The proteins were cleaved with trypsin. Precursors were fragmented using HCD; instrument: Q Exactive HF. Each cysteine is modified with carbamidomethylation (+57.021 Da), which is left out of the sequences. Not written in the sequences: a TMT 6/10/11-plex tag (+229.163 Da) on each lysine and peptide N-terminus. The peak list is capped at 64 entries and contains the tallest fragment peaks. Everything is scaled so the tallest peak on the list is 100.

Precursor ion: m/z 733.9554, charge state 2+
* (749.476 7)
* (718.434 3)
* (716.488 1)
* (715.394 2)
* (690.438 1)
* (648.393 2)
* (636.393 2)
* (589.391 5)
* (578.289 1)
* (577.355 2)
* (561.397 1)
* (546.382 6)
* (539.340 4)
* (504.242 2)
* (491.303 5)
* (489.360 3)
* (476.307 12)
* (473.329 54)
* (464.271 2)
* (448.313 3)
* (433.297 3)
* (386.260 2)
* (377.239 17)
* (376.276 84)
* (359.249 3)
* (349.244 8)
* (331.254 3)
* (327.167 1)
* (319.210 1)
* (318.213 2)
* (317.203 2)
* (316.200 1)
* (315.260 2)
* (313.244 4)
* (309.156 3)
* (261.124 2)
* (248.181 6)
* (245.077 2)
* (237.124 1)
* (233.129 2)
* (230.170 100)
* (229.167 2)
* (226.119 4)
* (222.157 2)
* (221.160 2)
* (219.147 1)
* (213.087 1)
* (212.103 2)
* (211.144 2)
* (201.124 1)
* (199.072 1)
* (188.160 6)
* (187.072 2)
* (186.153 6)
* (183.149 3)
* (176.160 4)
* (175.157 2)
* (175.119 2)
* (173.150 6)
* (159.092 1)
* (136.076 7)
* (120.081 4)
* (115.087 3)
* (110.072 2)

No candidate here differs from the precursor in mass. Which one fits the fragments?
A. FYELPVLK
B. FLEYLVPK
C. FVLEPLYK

C, FVLEPLYK.

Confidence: 0.99
Peaks accounted for:
immonium F	120.081
immonium Y	136.076
whole tag	230.170
a_1	349.244
y_1-NH3	359.249
y_1	376.276
b_1	377.239
a_2	448.313
b_2	476.307
y_2	539.340
a_3	561.397
b_3	589.391
a_4	690.438
b_4	718.434
y_4	749.476